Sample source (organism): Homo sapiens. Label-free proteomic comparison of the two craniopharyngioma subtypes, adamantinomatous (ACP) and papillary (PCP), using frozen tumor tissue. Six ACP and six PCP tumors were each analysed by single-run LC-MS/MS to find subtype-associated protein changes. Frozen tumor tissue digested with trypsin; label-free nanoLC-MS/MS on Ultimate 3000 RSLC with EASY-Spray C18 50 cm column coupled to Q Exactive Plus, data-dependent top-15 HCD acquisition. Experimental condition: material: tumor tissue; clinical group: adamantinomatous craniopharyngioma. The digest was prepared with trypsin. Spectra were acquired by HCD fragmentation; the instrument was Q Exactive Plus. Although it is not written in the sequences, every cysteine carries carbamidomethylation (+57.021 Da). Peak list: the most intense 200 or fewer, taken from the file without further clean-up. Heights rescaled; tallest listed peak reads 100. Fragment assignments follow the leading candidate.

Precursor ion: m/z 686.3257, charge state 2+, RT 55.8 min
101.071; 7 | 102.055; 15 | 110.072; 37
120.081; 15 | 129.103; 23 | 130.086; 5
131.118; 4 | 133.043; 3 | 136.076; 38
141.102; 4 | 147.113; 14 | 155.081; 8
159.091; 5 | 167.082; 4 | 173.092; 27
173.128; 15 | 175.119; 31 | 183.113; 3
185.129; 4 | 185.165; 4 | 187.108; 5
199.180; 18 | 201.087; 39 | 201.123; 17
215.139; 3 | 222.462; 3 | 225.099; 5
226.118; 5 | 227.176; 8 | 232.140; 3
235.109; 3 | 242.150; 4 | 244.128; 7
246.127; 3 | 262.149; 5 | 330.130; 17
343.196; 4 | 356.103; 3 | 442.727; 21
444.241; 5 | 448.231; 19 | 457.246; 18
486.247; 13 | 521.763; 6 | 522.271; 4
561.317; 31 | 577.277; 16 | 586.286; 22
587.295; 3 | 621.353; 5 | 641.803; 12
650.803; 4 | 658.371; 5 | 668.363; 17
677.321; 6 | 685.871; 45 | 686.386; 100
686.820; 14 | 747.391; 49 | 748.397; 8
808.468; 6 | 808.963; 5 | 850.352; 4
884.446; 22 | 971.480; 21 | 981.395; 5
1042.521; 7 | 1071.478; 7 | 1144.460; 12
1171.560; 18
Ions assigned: y1 +R = 175.119; y2 +S = 262.149; y3 +W = 448.231; y4 +L = 561.317; y5 +W = 747.391; y6 +H = 884.446; y6++ = 442.727; y7 +S = 971.480; y7++ = 486.247; y8 +A = 1042.521; y8++ = 521.763; y9 +E = 1171.560; y9++ = 586.286; y10++ +E = 650.803; b2 +AE = 201.087; b3 +E = 330.130; y9-H2O++ = 577.277; y10-H2O++ = 641.803; a2 = 173.092; precursor-H2O++ = 677.321; int. SH = 225.099; imm E = 102.055; imm H = 110.072; imm W = 159.091; y5 iso1 = 748.397
ID: AEEASHWLWSR (confidence 0.99)
Modifications: none; Elemental formula: C62H86N18O18; Precursor mass error: +0.1 ppm; Species: Homo sapiens